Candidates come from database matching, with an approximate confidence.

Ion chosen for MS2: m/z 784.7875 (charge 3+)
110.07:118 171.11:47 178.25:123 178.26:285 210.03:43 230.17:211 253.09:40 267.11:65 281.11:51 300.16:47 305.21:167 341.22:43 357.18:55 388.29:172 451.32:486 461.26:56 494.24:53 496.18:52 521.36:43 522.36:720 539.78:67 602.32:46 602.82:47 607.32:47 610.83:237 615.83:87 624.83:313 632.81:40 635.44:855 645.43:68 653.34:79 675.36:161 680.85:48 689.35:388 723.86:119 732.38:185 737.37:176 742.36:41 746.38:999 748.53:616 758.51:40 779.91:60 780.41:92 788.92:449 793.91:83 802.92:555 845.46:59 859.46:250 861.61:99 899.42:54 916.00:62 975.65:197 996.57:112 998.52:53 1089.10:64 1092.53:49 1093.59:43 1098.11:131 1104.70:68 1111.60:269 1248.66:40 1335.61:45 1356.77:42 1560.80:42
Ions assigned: y1 at 451.32, y2 at 522.36, y3 at 635.44, y4 at 748.53, y5 at 861.61, y6 at 975.65, y7 at 1104.70, y9 at 1356.77, b2 at 171.11, b3 at 300.16, b6 at 996.57, b7 at 1111.60, b8 at 1248.66, b8++ at 624.83, b9++ at 689.35, b10++ at 746.38, b11++ at 802.92, b12++ at 859.46, b13++ at 916.00, b7-H2O at 1093.59, b8-H2O++ at 615.83, b9-NH3++ at 680.85, b10-H2O++ at 737.37, b11-H2O++ at 793.91, int DH at 253.09, int HE at 267.11, int NII at 341.22, int ENI at 357.18, int HENI at 494.24, int DHEN at 496.18, imm H at 110.07, whole tag at 305.21
Candidate: LGETYK[TMTpro]DHENIIIAK[TMTpro]
Confidence in the match: almost certain, 99%
PTMs: a TMTpro tag on K6 and a TMTpro tag on K15; Formula: C94[13C]14H176N22[15N]4O31; Calculated mass: 2351.3346 Da; Share of listed intensity explained: 69%; Bonds covered: 11 of 14; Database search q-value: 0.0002; Source protein: Protein disulfide-isomerase (P4hb, P09103); Neutral mass: 2351.341 Da; Residues the ladder does not order: L1-G2, T4-K6

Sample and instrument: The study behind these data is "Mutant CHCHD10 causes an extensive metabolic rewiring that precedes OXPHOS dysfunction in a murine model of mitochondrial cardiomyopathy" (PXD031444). The analysed material came from Mus musculus. Experimental condition: material: heart. Protease: trypsin. Mass spectrometer Orbitrap Fusion Lumos, fragmentation HCD.